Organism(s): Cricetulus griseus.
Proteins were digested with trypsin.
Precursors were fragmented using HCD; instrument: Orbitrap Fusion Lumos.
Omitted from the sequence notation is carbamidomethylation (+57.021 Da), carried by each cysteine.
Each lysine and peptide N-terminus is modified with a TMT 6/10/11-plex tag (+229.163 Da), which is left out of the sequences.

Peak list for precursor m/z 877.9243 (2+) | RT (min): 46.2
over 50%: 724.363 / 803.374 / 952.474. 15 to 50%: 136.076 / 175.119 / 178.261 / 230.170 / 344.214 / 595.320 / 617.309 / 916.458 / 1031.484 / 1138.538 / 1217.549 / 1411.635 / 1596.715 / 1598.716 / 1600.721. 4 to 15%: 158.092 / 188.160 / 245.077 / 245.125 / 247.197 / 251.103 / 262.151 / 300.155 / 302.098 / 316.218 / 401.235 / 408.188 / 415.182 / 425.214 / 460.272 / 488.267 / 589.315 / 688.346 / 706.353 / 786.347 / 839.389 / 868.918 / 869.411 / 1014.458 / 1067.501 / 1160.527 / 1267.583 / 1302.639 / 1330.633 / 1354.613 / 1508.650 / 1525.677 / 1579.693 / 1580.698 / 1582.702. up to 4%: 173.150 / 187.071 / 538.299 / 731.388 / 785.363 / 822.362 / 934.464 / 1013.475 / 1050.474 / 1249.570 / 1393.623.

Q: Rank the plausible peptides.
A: NGSEADIDEGLYSR
Confidence in the match: secure, 99%

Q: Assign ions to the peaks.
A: Imm-Y at 136.08, y(1)-17 at 158.09, y(1) at 175.12, int AD at 187.07, intact tag at 230.17, int DE at 245.08, y(2)-17 at 245.13, int YS at 251.10, y(2) at 262.15, int ADI at 300.16, int DEG at 302.10, a(1) at 316.22, b(1) at 344.21, b(2) at 401.24, y(3)-17 at 408.19, int ADID at 415.18, y(3) at 425.21, a(3) at 460.27, b(3) at 488.27, y(4) at 538.30, a(4) at 589.32, y(5) at 595.32, b(4) at 617.31, b(5) at 688.35, y(6)-18 at 706.35, y(6) at 724.36, b(6)-18 at 785.36, b(6)-17 at 786.35, b(6) at 803.37, y(7)-17 at 822.36, y(7) at 839.39, precursor-18(2+) at 868.92, precursor-17(2+) at 869.41, b(7) at 916.46, y(8)-18 at 934.46, y(8) at 952.47, b(8)-18 at 1013.48, b(8)-17 at 1014.46, b(8) at 1031.48, y(9)-17 at 1050.47, y(9) at 1067.50, y(10) at 1138.54, b(9) at 1160.53, b(10) at 1217.55, y(11)-18 at 1249.57, y(11) at 1267.58, a(11) at 1302.64, b(11) at 1330.63, y(12) at 1354.61, y(13)-18 at 1393.62, y(13) at 1411.64

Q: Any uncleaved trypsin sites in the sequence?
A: No site was missed.

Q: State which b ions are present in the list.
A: b1, b2, b3, b4, b5, b6, b7, b8, b9, b10 and b11.

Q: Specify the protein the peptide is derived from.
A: Ubiquitin-like modifier-activating enzyme 1 (Uba1, G3IBG3), residues 44 to 57.